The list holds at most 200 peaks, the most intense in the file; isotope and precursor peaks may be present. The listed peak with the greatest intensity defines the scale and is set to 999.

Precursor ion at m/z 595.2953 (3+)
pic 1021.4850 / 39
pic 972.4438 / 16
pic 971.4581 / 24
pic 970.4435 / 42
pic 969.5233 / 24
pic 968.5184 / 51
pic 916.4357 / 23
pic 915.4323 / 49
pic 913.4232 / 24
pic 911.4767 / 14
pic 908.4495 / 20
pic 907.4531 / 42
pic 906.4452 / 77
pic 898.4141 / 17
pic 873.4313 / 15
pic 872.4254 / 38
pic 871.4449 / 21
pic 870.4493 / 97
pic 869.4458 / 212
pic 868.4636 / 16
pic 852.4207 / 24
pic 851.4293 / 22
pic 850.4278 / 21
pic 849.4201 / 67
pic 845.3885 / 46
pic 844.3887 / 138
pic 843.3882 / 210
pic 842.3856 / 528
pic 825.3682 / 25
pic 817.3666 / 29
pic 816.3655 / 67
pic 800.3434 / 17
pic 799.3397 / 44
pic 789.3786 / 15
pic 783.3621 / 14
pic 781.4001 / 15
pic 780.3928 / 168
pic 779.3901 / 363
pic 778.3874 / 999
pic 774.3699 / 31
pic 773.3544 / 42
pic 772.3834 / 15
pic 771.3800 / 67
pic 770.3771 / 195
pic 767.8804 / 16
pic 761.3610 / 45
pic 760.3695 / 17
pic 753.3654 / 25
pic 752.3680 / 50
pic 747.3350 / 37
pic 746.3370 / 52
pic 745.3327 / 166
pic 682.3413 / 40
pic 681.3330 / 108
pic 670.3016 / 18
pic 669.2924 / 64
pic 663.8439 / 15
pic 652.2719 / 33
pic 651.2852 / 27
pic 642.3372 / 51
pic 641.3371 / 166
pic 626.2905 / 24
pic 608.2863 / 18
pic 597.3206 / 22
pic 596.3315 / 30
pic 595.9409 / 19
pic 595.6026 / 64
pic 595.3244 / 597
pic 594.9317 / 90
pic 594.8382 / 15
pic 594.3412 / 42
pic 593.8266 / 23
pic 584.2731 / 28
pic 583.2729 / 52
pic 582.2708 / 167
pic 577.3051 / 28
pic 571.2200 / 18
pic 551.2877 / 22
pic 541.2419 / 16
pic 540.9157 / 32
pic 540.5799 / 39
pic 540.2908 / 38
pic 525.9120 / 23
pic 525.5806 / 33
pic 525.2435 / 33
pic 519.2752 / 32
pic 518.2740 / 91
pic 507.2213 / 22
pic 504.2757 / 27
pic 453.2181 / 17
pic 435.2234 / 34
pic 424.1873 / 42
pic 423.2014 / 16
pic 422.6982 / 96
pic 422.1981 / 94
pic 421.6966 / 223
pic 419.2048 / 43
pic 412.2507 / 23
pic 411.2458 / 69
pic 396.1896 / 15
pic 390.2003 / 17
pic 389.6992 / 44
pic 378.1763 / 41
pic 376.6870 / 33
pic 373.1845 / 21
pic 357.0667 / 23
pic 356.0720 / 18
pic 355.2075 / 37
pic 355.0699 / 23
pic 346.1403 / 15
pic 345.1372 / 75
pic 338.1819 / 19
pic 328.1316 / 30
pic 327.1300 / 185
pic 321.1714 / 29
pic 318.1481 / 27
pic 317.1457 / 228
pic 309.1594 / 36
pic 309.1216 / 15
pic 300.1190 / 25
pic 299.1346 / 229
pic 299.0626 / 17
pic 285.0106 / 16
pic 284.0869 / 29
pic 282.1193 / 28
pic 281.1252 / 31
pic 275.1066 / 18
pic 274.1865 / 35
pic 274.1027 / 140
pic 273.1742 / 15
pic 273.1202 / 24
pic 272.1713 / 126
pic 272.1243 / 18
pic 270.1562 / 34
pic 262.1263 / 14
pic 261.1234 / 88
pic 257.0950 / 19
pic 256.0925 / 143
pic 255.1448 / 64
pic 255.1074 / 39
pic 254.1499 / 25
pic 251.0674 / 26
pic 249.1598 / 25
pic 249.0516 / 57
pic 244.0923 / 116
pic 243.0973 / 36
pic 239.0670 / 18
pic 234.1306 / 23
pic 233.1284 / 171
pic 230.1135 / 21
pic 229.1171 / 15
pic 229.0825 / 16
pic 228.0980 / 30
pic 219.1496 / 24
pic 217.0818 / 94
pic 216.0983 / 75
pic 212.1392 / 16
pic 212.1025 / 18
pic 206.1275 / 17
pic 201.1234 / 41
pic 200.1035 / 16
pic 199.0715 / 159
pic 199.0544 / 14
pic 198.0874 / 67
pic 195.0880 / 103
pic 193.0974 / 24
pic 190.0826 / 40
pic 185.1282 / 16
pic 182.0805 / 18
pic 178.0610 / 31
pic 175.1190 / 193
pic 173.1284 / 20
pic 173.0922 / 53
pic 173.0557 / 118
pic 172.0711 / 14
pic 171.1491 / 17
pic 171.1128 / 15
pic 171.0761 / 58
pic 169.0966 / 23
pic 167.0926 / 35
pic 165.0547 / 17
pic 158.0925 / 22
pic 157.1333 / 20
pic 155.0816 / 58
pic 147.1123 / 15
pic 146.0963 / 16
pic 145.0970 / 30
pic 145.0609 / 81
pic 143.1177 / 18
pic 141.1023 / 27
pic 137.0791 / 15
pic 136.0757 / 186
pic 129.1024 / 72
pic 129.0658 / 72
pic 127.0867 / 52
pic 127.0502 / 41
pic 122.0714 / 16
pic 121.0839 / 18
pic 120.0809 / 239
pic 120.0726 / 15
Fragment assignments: F immonium (120.08) | F immonium M+1 (121.08) | y1-NH3 (158.09) | a2 (167.09) | y1 (175.12) | b2 (195.09) | y3²⁺ (206.13) | y2 (274.19) | b3 (282.12) | y5²⁺ (321.17) | y6-H2O²⁺ (376.69) | y3 (411.25) | y3 M+1 (412.25) | y7²⁺ (435.22) | b4 (453.22) | y4 (540.29) | y5 (641.34) | y5 M+1 (642.34) | b6-H2O (651.29) | b6-NH3 (652.27) | b6 (669.29) | b6 M+1 (670.30) | y6-H2O (752.37) | y6-H2O M+1 (753.37) | y6 (770.38) | y6 M+1 (771.38) | y6 M+2 (772.38) | b7-NH3 (799.34) | b7-NH3 M+1 (800.34) | b7 (816.37) | b7 M+1 (817.37) | y7-H2O (851.43) | y7-NH3 (852.42) | y7 (869.45) | y7 M+1 (870.45) | y7 M+2 (871.44) | b8-NH3 (898.41) | b8 (915.43) | b8 M+1 (916.44) | y8 (968.52) | y8 M+1 (969.52)
Shortlist: {"GHSK[Carbamyl]SEFVVETEHVR": 0.85}
Calculated monoisotopic mass: 1782.8649 Da; Share of listed intensity explained: 19%; Species: Salpingoeca rosetta; Precursor neutral mass: 1782.864 Da

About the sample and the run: Digestion enzyme: trypsin.